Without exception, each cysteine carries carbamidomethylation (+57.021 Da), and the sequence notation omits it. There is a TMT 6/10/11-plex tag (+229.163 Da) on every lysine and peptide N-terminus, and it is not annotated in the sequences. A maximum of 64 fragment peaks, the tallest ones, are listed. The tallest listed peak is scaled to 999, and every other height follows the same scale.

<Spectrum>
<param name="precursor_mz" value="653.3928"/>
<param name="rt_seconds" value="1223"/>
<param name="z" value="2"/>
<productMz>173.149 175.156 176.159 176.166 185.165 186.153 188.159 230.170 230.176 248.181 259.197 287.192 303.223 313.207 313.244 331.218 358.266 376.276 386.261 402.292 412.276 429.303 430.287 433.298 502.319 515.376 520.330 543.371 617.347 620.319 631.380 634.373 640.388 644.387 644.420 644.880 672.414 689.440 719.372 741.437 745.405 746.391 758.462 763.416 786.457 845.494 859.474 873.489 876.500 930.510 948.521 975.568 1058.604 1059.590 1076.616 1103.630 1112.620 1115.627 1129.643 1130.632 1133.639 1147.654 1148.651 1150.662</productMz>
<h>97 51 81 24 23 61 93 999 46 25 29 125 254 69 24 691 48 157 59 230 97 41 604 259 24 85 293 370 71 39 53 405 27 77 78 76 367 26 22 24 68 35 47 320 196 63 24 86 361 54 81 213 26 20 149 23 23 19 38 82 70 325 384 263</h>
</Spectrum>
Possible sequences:
* TVLENSGK	99%
Modified residues: only the fixed ones
Precursor error: +0.4 ppm
Matched intensity: 72%
Bond coverage: 7 of 7
Precursor neutral mass: 1304.771 Da
Peaks accounted for: 230.170 (whole tag); 331.218 (b1); 430.287 (b2); 634.373 (y4); 543.371 (b3); 672.414 (b4); 876.500 (y6); 763.416 (y5); 520.330 (y3); 433.298 (y2); 303.223 (a1); 402.292 (a2); 975.568 (y7); 786.457 (b5); 376.276 (y1); 412.276 (b2-H2O); 873.489 (b6); 515.376 (a3); 644.420 (a4); 644.387 (precursor-H2O++); 644.880 (precursor-NH3++); 617.347 (y4-NH3); 745.405 (y5-H2O); 845.494 (a6); 930.510 (b7); 358.266 (y1-H2O); 758.462 (a5); 746.391 (y5-NH3); 859.474 (y6-NH3); 502.319 (y3-H2O)

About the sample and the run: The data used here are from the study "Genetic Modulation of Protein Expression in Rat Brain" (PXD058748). Material from Rattus norvegicus was analysed. Sample details: material: whole brain. Protein cleavage by trypsin. MS2 spectra: HCD, acquired on Orbitrap Fusion.